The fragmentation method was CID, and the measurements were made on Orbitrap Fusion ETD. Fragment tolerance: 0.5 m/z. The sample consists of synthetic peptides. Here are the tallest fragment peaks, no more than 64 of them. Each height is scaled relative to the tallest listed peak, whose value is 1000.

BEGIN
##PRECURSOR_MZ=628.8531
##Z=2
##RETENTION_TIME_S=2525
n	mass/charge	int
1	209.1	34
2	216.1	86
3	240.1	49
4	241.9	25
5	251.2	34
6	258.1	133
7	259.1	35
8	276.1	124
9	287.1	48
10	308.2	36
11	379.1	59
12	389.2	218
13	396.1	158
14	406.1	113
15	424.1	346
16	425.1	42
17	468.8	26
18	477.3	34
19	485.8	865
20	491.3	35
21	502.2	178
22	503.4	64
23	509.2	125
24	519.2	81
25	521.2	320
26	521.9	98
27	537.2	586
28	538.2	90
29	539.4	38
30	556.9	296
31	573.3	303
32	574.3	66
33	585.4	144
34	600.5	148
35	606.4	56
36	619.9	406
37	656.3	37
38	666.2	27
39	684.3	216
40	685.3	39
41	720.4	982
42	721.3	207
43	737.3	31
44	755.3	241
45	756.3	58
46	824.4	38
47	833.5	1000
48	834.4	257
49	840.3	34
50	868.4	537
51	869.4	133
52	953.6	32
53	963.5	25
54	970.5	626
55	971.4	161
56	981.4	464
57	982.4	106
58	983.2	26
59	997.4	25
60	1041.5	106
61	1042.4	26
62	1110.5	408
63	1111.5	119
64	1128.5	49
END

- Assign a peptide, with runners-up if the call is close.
  1) SGAAHLFALLEK - near certain, 99%

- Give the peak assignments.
  833.5 → y7
720.4 → y6
485.8 → y8 2+
970.5 → y8
537.2 → b6
868.4 → b9
981.4 → b10
1110.5 → b11
619.9 → precursor-H2O 2+
424.1 → b5
521.2 → y9 2+
573.3 → y5
556.9 → y10 2+
834.4 → y7 isotope
755.3 → b8
389.2 → y3
684.3 → b7
721.3 → y6 isotope
502.2 → y4
971.4 → y8 isotope
396.1 → a5
585.4 → y11 2+
869.4 → b9 isotope
258.1 → y2-H2O
509.2 → a6
276.1 → y2
1111.5 → b11 isotope
406.1 → b5-H2O
982.4 → b10 isotope
1041.5 → y9
538.2 → b6 isotope
216.1 → b3
519.2 → b6-H2O
574.3 → y5 isotope
503.4 → y4 isotope
756.3 → b8 isotope
287.1 → b4
425.1 → b5 isotope
685.3 → b7 isotope
656.3 → a7
491.3 → b10 2+
840.3 → a9
737.3 → b8-H2O
666.2 → b7-H2O
1042.4 → y9 isotope
963.5 → b10-H2O

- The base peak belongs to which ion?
  The peak at m/z 833.5 belongs to y7, i.e. the last 7 residues (LFALLEK), charge 1+.

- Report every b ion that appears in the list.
  b3, b4, b5, b6, b7, b8, b9, b10 and b11.